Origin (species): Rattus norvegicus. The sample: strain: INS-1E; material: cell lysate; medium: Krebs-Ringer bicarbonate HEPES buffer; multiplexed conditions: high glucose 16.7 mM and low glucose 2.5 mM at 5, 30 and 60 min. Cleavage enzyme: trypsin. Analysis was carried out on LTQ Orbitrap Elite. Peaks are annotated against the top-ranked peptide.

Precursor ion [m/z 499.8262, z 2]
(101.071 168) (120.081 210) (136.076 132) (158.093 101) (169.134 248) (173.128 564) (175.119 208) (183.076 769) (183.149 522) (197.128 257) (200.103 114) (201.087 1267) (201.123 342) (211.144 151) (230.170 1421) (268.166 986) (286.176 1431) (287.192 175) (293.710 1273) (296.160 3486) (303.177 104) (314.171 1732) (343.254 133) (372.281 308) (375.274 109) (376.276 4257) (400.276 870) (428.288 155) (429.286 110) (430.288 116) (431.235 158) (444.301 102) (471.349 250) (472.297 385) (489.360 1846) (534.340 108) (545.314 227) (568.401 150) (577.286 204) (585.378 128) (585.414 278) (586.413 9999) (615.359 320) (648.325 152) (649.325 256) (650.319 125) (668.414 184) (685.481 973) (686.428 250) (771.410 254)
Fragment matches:
y1	376.276
y2	489.360
y3	586.413
y4	685.481
b2	201.087
b3	314.171
y2-H2O	471.349
y3-H2O	568.401
b2-H2O	183.076
b3-H2O	296.160
a3	286.176
internal VP-CO	169.134
internal SI-CO	173.128
internal PL-CO	183.149
internal VP	197.128
internal SI	201.123
internal PL	211.144
intact tag	230.170
Interpretation: (ac)-ASIVPLK(tmt)
Match confidence: 99%
Chemical formula: C44[13C]4H84N9[15N]O12
Share of listed intensity explained: 78%
Bonds covered: 5 of 6
Order taken from the database: A1-S2